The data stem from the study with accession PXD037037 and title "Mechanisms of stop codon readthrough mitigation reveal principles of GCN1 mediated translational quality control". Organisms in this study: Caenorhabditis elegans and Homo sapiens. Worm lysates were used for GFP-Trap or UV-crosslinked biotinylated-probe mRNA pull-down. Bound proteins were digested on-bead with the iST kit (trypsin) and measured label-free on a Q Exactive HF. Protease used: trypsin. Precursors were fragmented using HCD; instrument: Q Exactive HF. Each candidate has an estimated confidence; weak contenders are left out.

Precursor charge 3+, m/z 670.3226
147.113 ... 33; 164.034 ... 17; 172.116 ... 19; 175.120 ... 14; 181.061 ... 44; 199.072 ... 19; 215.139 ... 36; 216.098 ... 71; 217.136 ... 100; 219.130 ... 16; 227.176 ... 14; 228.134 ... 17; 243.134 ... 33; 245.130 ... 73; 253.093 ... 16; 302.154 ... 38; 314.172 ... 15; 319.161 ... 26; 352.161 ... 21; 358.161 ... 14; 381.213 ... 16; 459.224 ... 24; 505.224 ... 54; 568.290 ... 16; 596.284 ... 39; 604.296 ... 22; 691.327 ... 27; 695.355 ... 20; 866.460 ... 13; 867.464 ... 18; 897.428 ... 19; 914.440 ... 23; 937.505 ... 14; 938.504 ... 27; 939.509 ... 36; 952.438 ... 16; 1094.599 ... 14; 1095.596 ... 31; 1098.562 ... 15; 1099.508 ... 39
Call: SQPFVDHVFNFSVGEGDK, strong
Modifications: none | Formula: C91H129N23O29 | Error: +6.6 ppm | Intensity explained: 38% | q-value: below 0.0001 | From protein: Ribosome biogenesis protein BRX1 homolog (K12H4.3, P34524) | Species: Caenorhabditis elegans | Observed mass: 2007.946 Da | Order not fixed by the main ion series: S1-Q2, P3-V8, N10-F11, G14-E15, G16-D17
Peak annotations: y_1 at 147.113, y_3 at 319.161, y_5 at 505.224, y_6 at 604.296, y_7 at 691.327, y_9 at 952.438, y_10 at 1099.508, y_16²⁺ at 897.428, b_2 at 216.098, b_2-NH3 at 199.072, internal-VDH at 352.161, internal-PFVD at 459.224, internal-PFVDH at 596.284, internal-PFVDHV at 695.355